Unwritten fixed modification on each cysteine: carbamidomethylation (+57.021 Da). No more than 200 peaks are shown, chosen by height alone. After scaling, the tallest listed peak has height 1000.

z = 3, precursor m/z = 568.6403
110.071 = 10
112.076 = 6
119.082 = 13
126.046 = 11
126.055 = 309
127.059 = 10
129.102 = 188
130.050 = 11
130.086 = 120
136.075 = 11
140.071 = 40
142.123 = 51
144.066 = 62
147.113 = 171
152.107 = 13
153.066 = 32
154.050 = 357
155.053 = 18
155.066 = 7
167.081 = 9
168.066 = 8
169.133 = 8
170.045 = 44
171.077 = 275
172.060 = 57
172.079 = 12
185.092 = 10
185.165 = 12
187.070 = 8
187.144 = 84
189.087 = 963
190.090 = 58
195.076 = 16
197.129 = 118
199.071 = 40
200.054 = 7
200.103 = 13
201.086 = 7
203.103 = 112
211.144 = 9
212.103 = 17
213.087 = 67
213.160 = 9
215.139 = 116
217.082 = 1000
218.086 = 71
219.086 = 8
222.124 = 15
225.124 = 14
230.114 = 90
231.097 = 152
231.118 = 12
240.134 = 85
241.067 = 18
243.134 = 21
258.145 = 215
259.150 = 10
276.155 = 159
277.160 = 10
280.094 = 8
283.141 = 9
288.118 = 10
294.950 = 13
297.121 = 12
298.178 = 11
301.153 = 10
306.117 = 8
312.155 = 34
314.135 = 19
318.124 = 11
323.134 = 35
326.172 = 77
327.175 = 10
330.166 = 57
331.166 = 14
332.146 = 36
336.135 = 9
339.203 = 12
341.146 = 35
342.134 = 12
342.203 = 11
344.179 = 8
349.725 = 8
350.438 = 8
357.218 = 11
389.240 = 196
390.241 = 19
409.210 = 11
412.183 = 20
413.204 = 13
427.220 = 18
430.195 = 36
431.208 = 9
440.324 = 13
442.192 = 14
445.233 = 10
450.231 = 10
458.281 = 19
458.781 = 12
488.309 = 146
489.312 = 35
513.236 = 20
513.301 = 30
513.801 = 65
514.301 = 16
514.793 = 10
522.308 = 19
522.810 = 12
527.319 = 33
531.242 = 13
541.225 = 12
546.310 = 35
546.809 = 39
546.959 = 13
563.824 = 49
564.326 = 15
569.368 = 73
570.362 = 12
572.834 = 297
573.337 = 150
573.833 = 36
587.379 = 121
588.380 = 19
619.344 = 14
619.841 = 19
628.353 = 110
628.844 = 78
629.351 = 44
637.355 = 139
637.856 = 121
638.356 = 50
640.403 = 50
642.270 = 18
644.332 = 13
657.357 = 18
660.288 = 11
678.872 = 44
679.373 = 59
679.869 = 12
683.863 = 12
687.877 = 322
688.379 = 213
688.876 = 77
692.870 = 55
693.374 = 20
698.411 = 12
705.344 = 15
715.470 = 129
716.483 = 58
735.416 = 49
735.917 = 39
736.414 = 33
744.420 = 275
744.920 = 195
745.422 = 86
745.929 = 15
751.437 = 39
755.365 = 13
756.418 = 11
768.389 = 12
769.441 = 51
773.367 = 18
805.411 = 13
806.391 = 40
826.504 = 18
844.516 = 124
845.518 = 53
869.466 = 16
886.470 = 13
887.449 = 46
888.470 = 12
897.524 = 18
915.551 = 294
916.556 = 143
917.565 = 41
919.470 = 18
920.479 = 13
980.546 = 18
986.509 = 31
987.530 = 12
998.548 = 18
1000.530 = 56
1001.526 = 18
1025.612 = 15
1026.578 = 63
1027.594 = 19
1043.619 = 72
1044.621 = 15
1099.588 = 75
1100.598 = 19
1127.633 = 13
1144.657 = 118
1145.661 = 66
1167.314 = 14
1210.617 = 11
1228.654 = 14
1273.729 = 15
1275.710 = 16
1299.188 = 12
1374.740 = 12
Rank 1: SELTETQAEKVVLEK, 99%
PTMs: none
Chemical formula: C73H126N18O28
Calculated mass: 1702.8989 Da
Error: +0.1 ppm
Cleavages seen: 13 of 14
From protein: Golgi-associated PDZ and coiled-coil motif-containing protein (GOPC, Q9HD26)
Residues the ladder does not order: S1-E2
Identified fragments: y1-H2O 129.102, y1-NH3 130.086, y1 147.113, int(VL-CO) 185.165, int(LT-CO) 187.144, a2 189.087, a2 isotope 190.090, int(LT-H2O) 197.129, b2-H2O 199.071, int(QA) 200.103, int(AE) 201.086, int(TE-CO) 203.103, int(TQ-H2O) 212.103, int(TE-H2O) 213.087, int(VL) 213.160, int(LT) 215.139, b2 217.082, b2 isotope 218.086, b2 2nd isotope 219.086, int(EL-H2O) 225.124, int(TQ) 230.114, int(TE) 231.097, int(TQ) isotope 231.118, int(EL) 243.134, y2-H2O 258.145, y2-H2O isotope 259.150, y2 276.155, y2 isotope 277.160, int(TQA-H2O) 283.141, int(TQA) 301.153, b3-H2O 312.155, int(TET-H2O) 314.135, int(ELT-H2O) 326.172, int(ELT-H2O) isotope 327.175, b3 330.166, b3 isotope 331.166, int(TET) 332.146, int(VLE) 342.203, int(ELT) 344.179, y6-NH3 2+ 349.725, y3 389.240, y3 isotope 390.241, b4-H2O 413.204, int(ETQA) 430.195, int(KVVL) 440.324, int(LTET) 445.233, y8 2+ 458.281, y8 2+ isotope 458.781, y4 488.309, y4 isotope 489.312, y9-H2O 2+ 513.301, y9 2+ 522.308, y9 2+ isotope 522.810, y10-H2O 2+ 563.824, y10-H2O 2+ isotope 564.326, y10 2+ 572.834, y10 2+ isotope 573.337, y5 587.379, y5 isotope 588.380, y11-H2O 2+ 628.353, y11-NH3 2+ 628.844, y11-NH3 2+ isotope 629.351, y11 2+ 637.355, y11 2+ isotope 637.856, y11 2+ 2nd isotope 638.356, y12-H2O 2+ 678.872, y12-H2O 2+ isotope 679.373, y12-H2O 2+ 2nd isotope 679.869, y12 2+ 687.877, y12 2+ isotope 688.379, y12 2+ 2nd isotope 688.876, y6 715.470, y13-H2O 2+ 735.416, y13-H2O 2+ isotope 735.917, y13-H2O 2+ 2nd isotope 736.414, y13 2+ 744.420, y13 2+ isotope 744.920, y13 2+ 2nd isotope 745.422, y13 2+ 3rd isotope 745.929, y7-H2O 826.504, y7 844.516, y7 isotope 845.518, y8 915.551, y8 isotope 916.556, y8 2nd isotope 917.565, y9-NH3 1026.578, y9 1043.619, y9 isotope 1044.621, y10-NH3 1127.633, y10 1144.657, y10 isotope 1145.661, y12 1374.740

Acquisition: Source species: Homo sapiens. For digestion, trypsin was used. Fragmentation was done with HCD.